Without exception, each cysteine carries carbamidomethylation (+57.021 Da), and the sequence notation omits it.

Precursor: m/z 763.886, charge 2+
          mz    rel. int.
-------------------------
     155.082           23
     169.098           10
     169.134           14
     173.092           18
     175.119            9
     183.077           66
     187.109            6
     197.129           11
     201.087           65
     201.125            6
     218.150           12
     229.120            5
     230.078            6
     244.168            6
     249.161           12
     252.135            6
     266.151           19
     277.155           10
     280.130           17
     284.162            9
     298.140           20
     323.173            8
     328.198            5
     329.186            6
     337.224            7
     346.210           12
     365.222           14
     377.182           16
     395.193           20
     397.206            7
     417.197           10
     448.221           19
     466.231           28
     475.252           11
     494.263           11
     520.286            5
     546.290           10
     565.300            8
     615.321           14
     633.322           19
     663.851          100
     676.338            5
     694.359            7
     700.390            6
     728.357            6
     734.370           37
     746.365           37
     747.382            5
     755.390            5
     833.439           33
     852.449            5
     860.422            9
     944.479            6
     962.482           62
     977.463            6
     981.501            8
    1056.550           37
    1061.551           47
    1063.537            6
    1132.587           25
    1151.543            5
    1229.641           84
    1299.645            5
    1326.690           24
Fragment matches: y2 (218.15), y3 (346.21), y4 (475.25), y5 (546.29), y6 (633.32), y7 (734.37), y8 (833.44), y9 (962.48), y10 (1061.55), y11 (1132.59), y12 (1229.64), y12++ (615.32), y13 (1326.69), y13++ (663.85), b2 (201.09), b3 (298.14), b4 (395.19), b5 (466.23), b6 (565.30), y2-NH3 (201.13), y3-H2O (328.20), y3-NH3 (329.19), y9-H2O (944.48), b2-H2O (183.08), b3-H2O (280.13), b4-H2O (377.18), b5-H2O (448.22), b7-H2O (676.34), a2 (173.09), int. GP (155.08), int. PA (169.10), int. VE (229.12), int. GPP (252.14), int. PPA (266.15), int. GPPA (323.17), int. PPAV (365.22), int. PAVE (397.21), int. EVTS (417.20), int. PPAVE (494.26)
Peptide: [Acetyl]-TGPPAVEVTSAEQAK
Probability: 0.85
Alternatives: something unlisted (prob. 0.15)
Modified residues: acetylation on the N-terminus
Matched intensity: 79%
Protein: Protein disulfide-isomerase (PDI, Q9GPH2)
Position in protein: 130-144
Observed mass: 1525.757 Da
Order taken from the database: T1-G2, A14-K15

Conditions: The sample was obtained from Bombyx mori. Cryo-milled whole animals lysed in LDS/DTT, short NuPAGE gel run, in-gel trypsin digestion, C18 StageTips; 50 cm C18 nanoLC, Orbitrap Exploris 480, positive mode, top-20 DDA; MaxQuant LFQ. Sample conditions: material: whole animal; time: pupa, day 3 post-pupation; stage: pupa. The proteins were cleaved with trypsin. Fragmentation by HCD; spectra measured on Orbitrap Exploris 480.